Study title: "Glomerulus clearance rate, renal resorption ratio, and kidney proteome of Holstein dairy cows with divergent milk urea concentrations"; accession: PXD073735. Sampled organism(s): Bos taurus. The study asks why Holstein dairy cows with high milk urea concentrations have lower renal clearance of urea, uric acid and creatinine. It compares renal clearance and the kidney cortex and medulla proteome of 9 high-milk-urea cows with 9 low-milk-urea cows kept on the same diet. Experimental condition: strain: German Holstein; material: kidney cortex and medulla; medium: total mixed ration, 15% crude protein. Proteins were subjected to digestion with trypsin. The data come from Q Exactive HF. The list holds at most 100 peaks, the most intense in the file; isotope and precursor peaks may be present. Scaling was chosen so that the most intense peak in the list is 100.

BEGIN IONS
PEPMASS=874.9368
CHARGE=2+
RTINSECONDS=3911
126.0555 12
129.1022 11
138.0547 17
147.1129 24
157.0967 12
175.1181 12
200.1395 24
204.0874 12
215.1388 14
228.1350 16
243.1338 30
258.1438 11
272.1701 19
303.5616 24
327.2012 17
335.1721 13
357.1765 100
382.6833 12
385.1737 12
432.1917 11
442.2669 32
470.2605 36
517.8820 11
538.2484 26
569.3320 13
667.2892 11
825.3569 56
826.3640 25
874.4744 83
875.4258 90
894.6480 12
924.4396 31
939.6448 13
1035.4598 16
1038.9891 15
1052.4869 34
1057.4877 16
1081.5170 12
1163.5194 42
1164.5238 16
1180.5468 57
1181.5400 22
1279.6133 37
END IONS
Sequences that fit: {"LENLVQQVSAEDFEK": 0.99}
Calculated mass: 1747.8628 Da
Error: -2.2 ppm
Share of listed intensity explained: 60%
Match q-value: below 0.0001
Organism: Bos taurus
Order not shown by the fragments: L1-E2, Q7-V8, S9-A10, D12-E14
Assignments: [(147.11, "y1"), (538.25, "y4"), (667.29, "y5"), (825.36, "y7"), (1052.49, "y9"), (1180.55, "y10"), (1279.61, "y11"), (243.13, "b2"), (357.18, "b3"), (470.26, "b4"), (569.33, "b5"), (129.10, "y1-H2O"), (258.14, "y2-H2O"), (1035.46, "y9-NH3"), (1163.52, "y10-NH3"), (215.14, "a2"), (442.27, "a4"), (200.14, "internal NL-CO"), (228.14, "internal NL"), (327.20, "internal NLV"), (826.36, "y7 isotope"), (1164.52, "y10-NH3 isotope"), (1181.54, "y10 isotope")]